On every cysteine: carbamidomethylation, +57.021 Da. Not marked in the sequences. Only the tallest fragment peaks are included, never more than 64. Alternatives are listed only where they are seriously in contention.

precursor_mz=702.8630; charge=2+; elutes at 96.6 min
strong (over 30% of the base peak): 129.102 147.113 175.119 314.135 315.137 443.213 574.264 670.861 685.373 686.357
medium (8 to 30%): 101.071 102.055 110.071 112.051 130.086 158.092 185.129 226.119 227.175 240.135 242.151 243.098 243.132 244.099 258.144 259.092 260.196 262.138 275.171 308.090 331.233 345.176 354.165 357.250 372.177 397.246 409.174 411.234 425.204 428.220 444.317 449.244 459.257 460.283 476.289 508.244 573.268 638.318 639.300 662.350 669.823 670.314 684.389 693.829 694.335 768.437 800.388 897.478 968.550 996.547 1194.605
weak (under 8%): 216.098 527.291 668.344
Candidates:
- IREQLQEVM(ox)DK, 0.98
Calculated mass: 1403.7079 Da
Error: +2.5 ppm
Share of listed intensity explained: 34%
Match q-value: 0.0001
Protein: Apolipoprotein Eb (apoeb, O42364)
Organism: Danio rerio
Neutral mass: 1403.711 Da
Order taken from the database: I1-Q4, L5-Q6
Fragment annotation: 670.861 prec-CH4SO++ | 129.102 y1-H2O | 147.113 y1 | 897.478 b7 | 345.176 y3-CH4SO | 996.547 b8 | 130.086 y1-NH3 | 262.138 y2 | 409.174 y3 | 102.055 imm E | 1194.605 b10-CH4SO | 968.550 a8 | 768.437 b6 | 101.071 imm Q | 508.244 y4 | 449.244 b7++ | 527.291 b4

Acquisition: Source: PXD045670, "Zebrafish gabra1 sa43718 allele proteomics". The sample material stems from Danio rerio. Experimental condition: material: whole brain homogenate. The digest was prepared with trypsin. The mass spectrometer was Q Exactive.